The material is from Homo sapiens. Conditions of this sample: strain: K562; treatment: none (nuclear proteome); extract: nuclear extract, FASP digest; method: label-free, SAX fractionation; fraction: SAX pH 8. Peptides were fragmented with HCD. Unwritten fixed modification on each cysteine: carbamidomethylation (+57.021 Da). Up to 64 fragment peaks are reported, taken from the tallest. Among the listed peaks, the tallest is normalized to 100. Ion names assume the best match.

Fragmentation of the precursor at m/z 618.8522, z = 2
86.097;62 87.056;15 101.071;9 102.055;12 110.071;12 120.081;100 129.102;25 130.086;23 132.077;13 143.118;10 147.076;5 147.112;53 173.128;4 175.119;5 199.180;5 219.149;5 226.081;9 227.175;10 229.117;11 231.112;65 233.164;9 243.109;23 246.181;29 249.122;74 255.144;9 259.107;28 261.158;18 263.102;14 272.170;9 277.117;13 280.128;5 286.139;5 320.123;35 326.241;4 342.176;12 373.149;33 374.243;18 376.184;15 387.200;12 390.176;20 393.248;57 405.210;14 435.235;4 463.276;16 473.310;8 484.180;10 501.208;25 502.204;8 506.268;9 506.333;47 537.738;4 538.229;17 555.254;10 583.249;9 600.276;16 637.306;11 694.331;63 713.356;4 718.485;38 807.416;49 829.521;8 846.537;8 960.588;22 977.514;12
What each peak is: immonium L/I = 86.10 | immonium N = 87.06 | immonium Q = 101.07 | a1 = 102.06 | immonium F = 120.08 | y1-H2O = 129.10 | y1-NH3 = 130.09 | y1 = 147.11 | internal II-CO = 199.18 | internal II = 227.18 | internal IF-CO = 233.16 | internal NQ = 243.11 | y2 = 246.18 | a2 = 249.12 | b2-H2O = 259.11 | internal IF = 261.16 | b2 = 277.12 | internal VII = 326.24 | internal NQV = 342.18 | b3-H2O = 373.15 | internal IIF = 374.24 | internal FNQ = 390.18 | y3 = 393.25 | internal VIIF = 473.31 | b4-H2O = 501.21 | y4 = 506.33 | b5-H2O = 600.28 | b6-H2O = 713.36 | y6 = 718.49 | y7-NH3 = 829.52 | y7 = 846.54 | y8 = 960.59
Proposed peptide: EFNQVIIFVK
Estimated confidence: firm
Monoisotopic mass: 1235.6914 Da | Precursor error: -1.3 ppm | Residues the ladder does not order: E1-F2, V5-I6